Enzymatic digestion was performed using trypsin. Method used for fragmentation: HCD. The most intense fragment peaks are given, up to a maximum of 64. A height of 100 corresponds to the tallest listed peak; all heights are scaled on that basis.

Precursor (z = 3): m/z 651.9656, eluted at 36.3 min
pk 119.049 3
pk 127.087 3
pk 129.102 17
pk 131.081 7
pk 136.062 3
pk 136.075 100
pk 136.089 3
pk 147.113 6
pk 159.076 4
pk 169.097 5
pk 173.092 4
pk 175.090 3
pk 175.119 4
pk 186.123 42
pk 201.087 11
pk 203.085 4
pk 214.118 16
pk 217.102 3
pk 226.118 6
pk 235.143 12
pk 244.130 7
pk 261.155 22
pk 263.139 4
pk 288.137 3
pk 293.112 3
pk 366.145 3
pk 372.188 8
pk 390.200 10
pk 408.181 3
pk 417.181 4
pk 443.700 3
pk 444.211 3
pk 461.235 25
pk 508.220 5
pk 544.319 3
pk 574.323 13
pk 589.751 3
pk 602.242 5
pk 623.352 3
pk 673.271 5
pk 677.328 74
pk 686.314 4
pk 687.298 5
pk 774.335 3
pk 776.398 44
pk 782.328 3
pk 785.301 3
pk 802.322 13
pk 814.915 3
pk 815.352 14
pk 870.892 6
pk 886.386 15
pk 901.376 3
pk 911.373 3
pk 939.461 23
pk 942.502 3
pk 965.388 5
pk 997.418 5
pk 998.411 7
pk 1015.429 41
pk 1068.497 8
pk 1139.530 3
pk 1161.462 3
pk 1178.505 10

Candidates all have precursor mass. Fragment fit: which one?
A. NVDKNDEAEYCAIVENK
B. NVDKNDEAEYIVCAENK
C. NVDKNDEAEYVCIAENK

C.

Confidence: 99%
Labelled peaks:
- immonium Y, 136.08
- y6, 677.33
- y7, 776.40
- a2, 186.12
- b9, 1015.43
- y4, 461.24
- y8, 939.46
- y2, 261.16
- y1-H2O, 129.10
- b2, 214.12
- b8, 886.39
- b7, 815.35
- y5, 574.32
- internal YV-CO, 235.14
- internal EA, 201.09
- b10, 1178.51
- y3, 390.20
- y3-H2O, 372.19
- y9, 1068.50
- b9-NH3, 998.41
- y2-NH3, 244.13
- y2^2+, 131.08
- y15^2+, 870.89
- y1, 147.11
- b9^2+, 508.22
- b9-H2O, 997.42
- internal VC, 203.09
- internal YV, 263.14
- b6, 686.31
- internal EA-CO, 173.09
- internal CIAE, 417.18
- internal CI, 217.10
- b8^2+, 443.70
- y10, 1139.53
- internal CIA, 288.14
- b7^2+, 408.18
- b10-NH3, 1161.46
- b14-NH3^2+, 774.34
- y4-NH3, 444.21
- internal VC-CO, 175.09
- internal EY, 293.11
- b10^2+, 589.75